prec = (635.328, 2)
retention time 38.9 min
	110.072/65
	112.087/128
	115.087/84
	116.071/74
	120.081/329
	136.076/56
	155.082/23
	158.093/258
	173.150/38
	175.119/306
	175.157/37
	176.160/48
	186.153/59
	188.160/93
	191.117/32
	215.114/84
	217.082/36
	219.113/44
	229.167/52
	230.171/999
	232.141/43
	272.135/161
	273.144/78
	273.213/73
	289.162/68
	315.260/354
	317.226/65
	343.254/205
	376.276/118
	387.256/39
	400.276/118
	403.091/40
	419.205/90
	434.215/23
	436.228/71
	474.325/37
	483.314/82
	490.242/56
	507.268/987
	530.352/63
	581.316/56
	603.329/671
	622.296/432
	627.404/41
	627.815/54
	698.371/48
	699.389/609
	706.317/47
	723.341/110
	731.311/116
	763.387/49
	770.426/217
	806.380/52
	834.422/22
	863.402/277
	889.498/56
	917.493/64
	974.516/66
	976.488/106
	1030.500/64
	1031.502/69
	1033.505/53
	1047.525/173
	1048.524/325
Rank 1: [+229.1629]-LGM[+15.9949]TDAFGGR, confident
PTMs: a TMT 6/10/11-plex tag on the N-terminus and oxidation on M3; Chemical formula: C51[13C]4H89N14[15N]O17S; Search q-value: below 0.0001; Residues whose order the peaks leave open: none
Fragment annotation: 230.17 whole tag, 507.27 y5, 603.33 precursor-CH4SO++, 699.39 b5-CH4SO, 622.30 y6, 315.26 a1, 120.08 imm(F), 175.12 y1, 863.40 y9-CH4SO, 158.09 y1-NH3, 770.43 b6-CH4SO, 343.25 b1, 272.14 y3-NH3, 112.09 imm(R-NH3), 400.28 b2, 723.34 y7, 419.21 y4-NH3, 215.11 y2-NH3, 483.31 b3-CH4SO, 436.23 y4, 289.16 y3, 974.52 b8-CH4SO, 917.49 b7-CH4SO, 490.24 y5-NH3, 806.38 y8-CH4SO, 763.39 b5, 706.32 y7-NH3, 219.11 int(AF), 232.14 y2, 217.08 int(TD), 191.12 int(AF-CO), 834.42 b6

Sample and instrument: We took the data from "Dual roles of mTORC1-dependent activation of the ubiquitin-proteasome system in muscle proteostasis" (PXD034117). Taxon: Mus musculus. Experimental condition: material: skeletal muscle. Cleaved with trypsin. The experiment used Q Exactive HF as its mass spectrometer.